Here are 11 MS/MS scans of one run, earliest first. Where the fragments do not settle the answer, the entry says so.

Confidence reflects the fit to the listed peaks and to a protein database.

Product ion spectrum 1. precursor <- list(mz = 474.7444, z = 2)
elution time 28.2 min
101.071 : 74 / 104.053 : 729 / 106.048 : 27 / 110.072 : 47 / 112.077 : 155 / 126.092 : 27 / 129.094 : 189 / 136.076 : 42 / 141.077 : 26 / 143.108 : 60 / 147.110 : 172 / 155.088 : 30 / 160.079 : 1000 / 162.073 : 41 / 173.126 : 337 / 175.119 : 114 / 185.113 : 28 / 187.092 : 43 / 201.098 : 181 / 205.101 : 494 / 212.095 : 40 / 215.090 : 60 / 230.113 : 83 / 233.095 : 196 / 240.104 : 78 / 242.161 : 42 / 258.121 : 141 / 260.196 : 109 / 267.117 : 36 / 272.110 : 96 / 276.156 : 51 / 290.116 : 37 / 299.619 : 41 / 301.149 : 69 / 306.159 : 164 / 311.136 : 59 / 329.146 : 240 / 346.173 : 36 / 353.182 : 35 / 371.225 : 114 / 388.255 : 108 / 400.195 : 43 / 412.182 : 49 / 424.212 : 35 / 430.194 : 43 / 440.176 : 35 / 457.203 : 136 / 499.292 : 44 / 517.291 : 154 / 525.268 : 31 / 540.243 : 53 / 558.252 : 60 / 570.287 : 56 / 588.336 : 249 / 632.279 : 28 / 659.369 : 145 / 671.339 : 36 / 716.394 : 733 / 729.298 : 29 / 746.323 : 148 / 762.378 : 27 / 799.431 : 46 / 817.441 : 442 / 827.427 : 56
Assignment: MTQAWRR
Chance of being right: 70%
Other possibilities: MTLADIER [5%]; something else [25%]
Annotated peaks (first sequence): y5 716.394, Imm-M 104.053, a2 205.101, y6 817.441, y4 588.336, b2 233.095, y1 175.119, Imm-Q 101.071, int(TQA) 301.149, y6-H2O 799.431, y3-H2O 499.292

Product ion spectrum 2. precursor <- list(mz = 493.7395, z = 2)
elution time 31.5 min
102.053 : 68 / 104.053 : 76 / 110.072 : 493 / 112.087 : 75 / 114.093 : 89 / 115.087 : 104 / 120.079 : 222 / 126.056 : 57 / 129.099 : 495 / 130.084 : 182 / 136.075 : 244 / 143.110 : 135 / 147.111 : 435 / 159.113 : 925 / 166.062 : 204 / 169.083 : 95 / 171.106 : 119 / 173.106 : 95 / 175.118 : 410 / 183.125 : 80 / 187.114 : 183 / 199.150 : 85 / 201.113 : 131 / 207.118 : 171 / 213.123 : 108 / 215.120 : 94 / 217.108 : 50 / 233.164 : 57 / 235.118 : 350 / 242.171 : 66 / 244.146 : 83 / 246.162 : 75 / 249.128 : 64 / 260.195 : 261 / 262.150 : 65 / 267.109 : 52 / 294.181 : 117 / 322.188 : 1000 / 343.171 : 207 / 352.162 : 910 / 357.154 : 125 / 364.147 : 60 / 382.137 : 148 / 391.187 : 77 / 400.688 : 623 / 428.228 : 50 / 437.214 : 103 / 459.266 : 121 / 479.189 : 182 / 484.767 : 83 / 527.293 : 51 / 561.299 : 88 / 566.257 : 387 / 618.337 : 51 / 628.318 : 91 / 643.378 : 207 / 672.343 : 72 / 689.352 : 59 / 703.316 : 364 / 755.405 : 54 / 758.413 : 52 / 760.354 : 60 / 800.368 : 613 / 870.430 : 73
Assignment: SVPHEDFR
Chance of being right: 95%
Other possibilities: none
Bond coverage: 6 of 7
Residues whose order the peaks leave open: S1-V2
Annotated peaks: y2 322.188, a2 159.113, y5^2+ 352.162, y6^2+ 400.688, y6 800.368, Imm-H 110.072, y1 175.118, y4 566.257, y5 703.316, int(PH) 235.118, Imm-F 120.079, int(PHED) 479.189, int(HED) 382.137, y3 437.214, Imm-R-NH3 112.087, Imm-E 102.053, int(HE) 267.109
Probable co-eluting peptide: IDDIVSGHK (2+), giving y1 147.111, y4 428.228, y5 527.293, y7 755.405, y8 870.430

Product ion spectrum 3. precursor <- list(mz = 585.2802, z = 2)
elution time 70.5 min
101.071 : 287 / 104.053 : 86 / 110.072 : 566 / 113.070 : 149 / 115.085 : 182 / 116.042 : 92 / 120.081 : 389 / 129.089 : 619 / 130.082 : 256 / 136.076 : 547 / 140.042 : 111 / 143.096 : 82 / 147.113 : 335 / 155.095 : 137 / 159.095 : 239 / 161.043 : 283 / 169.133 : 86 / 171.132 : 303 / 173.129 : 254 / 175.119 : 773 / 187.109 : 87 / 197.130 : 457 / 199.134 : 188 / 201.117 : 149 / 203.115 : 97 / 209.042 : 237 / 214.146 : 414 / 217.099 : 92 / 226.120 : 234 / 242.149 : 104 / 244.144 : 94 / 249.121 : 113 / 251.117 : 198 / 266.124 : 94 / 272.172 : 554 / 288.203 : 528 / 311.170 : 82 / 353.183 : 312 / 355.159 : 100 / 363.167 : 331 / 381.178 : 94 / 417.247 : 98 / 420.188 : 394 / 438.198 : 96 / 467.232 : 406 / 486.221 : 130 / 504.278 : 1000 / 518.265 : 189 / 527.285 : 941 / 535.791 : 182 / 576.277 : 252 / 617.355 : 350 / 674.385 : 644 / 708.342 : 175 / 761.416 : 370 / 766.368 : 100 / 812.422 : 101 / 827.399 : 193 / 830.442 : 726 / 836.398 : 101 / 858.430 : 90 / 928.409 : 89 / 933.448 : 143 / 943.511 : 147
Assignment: none found

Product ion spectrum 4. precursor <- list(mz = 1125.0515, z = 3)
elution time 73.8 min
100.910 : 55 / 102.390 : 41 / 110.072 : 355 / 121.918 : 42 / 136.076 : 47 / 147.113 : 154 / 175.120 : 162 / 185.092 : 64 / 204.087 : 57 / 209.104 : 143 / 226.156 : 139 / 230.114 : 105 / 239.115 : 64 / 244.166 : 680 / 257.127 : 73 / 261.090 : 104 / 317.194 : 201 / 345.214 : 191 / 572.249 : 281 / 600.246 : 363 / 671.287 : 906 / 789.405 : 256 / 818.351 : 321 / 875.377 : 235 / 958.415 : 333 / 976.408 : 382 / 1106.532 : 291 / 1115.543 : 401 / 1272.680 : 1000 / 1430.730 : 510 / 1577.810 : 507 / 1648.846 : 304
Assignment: unknown

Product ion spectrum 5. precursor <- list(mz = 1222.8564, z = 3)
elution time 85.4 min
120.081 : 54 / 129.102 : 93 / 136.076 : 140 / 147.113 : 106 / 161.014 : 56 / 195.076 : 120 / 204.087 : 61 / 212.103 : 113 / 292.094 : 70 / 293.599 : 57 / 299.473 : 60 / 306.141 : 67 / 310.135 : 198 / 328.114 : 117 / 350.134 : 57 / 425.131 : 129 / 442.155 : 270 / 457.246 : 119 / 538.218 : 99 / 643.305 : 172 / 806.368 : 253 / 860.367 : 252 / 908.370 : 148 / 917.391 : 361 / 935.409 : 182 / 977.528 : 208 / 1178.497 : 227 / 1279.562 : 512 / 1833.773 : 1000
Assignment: no reliable match

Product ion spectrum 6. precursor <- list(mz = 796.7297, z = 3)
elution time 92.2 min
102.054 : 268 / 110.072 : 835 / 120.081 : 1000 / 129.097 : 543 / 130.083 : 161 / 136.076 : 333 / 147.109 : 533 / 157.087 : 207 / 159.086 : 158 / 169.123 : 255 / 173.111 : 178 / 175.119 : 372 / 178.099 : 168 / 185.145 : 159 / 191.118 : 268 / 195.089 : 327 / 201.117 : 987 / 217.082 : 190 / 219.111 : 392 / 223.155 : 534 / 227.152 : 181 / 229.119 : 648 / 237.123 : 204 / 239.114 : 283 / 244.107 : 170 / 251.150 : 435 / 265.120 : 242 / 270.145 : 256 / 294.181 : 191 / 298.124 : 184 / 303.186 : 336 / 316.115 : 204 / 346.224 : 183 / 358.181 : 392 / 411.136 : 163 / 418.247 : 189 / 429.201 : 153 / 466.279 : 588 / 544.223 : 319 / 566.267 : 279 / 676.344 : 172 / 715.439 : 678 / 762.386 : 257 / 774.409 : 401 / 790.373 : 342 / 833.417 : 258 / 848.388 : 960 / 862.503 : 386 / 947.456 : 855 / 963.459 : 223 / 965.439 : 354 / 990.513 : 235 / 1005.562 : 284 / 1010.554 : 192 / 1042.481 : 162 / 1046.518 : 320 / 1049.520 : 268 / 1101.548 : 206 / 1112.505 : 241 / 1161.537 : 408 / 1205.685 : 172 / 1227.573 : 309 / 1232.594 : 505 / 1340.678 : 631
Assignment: ISHNNPVASESSSSEFPSLLSAK
Chance of being right: 85%
Other possibilities: something else [15%]
Bond coverage: 7 of 22
Residues whose order the peaks leave open: I1-N5, P6-V7, S9-E10, S11-E15, P17-L20, S21-K23
Annotated peaks: Imm-F 120.081, Imm-H 110.072, y7 715.439, y8 862.503, b5 566.267, b10 1049.520, Imm-E 102.054, b8 833.417, b7 762.386, b20^2+ 1042.481

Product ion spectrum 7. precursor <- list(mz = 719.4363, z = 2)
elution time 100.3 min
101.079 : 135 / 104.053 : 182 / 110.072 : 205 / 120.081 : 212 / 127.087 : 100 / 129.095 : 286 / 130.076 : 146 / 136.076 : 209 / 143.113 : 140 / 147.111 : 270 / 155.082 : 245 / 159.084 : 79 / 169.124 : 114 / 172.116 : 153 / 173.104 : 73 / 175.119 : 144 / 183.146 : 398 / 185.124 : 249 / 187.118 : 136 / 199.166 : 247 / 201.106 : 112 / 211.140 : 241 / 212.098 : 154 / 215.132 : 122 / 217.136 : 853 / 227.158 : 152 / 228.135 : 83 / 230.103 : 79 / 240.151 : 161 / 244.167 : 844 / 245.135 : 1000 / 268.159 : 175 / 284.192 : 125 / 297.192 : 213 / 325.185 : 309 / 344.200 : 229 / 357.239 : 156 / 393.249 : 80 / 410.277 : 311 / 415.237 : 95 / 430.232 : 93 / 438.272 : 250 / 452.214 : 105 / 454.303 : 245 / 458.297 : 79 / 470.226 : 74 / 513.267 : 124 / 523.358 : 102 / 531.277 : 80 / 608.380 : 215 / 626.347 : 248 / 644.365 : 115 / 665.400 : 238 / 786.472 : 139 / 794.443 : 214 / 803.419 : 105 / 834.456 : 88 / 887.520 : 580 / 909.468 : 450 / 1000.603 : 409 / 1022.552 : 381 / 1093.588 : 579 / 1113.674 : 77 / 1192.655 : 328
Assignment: none found

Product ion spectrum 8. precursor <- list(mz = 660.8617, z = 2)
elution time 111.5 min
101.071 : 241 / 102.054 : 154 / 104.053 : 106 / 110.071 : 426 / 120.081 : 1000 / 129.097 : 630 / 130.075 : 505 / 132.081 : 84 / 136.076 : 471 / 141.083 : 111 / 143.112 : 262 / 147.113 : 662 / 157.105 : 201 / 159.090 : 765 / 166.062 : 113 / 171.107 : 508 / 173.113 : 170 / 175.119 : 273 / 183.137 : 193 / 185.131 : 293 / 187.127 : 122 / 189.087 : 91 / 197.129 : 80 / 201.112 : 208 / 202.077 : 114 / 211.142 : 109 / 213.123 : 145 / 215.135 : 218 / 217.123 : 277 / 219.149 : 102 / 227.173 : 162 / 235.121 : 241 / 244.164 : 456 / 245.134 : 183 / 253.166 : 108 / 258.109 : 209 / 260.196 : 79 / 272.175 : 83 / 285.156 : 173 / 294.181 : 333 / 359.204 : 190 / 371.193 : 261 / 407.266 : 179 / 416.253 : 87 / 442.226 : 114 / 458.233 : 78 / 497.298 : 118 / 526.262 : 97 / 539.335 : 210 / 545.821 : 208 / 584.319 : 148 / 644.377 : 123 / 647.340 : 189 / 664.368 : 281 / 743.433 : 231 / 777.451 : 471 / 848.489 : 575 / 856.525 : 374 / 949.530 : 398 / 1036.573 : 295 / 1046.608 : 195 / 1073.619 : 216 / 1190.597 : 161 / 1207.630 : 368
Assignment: no confident match

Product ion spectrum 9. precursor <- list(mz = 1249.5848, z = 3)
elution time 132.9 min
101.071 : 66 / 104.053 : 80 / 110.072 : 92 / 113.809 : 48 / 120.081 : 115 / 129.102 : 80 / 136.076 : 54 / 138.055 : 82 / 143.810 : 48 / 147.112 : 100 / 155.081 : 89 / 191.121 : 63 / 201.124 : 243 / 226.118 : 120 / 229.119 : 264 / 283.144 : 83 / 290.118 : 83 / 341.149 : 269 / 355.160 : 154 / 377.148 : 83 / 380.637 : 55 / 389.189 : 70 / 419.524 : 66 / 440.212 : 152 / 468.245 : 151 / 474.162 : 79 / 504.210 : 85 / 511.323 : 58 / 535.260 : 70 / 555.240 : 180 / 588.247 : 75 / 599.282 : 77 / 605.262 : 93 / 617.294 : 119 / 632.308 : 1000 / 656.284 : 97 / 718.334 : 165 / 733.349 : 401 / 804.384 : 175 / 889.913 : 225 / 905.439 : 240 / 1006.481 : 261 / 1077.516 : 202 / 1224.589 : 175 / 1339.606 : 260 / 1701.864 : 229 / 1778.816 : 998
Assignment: unassigned

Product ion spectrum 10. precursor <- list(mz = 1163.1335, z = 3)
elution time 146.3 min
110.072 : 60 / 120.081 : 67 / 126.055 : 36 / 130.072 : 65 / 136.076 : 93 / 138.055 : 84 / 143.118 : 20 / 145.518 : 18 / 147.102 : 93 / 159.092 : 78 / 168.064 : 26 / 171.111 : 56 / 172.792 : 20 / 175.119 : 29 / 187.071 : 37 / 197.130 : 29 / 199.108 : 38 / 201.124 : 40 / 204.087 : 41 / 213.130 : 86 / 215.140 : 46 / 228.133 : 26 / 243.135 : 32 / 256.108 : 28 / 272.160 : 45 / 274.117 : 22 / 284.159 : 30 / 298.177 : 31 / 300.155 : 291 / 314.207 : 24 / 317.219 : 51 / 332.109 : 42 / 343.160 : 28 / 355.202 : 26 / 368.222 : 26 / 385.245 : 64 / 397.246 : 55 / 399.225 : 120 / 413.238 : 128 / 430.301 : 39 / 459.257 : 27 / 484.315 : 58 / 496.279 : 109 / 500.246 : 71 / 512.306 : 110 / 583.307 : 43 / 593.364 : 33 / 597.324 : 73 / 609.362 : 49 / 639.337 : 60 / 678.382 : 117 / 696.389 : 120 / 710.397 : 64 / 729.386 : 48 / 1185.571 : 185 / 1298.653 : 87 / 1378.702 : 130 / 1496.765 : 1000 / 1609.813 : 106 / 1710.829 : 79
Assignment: no reliable match
A peptide near this m/z would explain some peaks: LGEIVTTIPTIGFNVETVEYK (2+), giving b2 171.111, b3 300.155, b4 413.238, b5 512.306, y5 639.337, y10 1185.571, y13 1496.765

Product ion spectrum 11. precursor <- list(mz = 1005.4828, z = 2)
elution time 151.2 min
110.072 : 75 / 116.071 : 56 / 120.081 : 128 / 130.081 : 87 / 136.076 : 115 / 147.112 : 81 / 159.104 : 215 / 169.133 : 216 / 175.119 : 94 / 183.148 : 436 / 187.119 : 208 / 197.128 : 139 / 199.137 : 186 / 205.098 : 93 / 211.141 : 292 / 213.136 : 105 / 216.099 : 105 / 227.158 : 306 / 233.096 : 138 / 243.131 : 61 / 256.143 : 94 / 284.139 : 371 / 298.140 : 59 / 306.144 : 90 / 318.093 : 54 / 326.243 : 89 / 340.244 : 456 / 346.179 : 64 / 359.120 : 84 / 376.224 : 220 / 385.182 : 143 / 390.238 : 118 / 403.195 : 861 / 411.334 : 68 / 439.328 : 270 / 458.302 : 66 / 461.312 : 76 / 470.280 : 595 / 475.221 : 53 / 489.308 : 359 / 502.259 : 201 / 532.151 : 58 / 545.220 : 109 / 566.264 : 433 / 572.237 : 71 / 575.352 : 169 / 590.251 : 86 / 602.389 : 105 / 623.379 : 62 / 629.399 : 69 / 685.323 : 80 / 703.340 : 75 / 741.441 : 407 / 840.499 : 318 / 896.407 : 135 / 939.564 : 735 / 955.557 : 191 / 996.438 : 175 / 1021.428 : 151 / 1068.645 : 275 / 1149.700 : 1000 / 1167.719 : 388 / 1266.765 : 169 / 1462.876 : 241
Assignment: not identified

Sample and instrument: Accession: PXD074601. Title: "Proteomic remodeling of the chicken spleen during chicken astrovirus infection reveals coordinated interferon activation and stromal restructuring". Sample species: Gallus gallus. Spleen homogenized in SDS buffer, FASP digestion with trypsin/LysC after TCEP reduction and MMTS alkylation; nanoAcquity UPLC RP-18 160 min gradient, Q Exactive, data-dependent top-12 MS/MS, label-free quantification. Enzyme: trypsin. The data come from Q Exactive.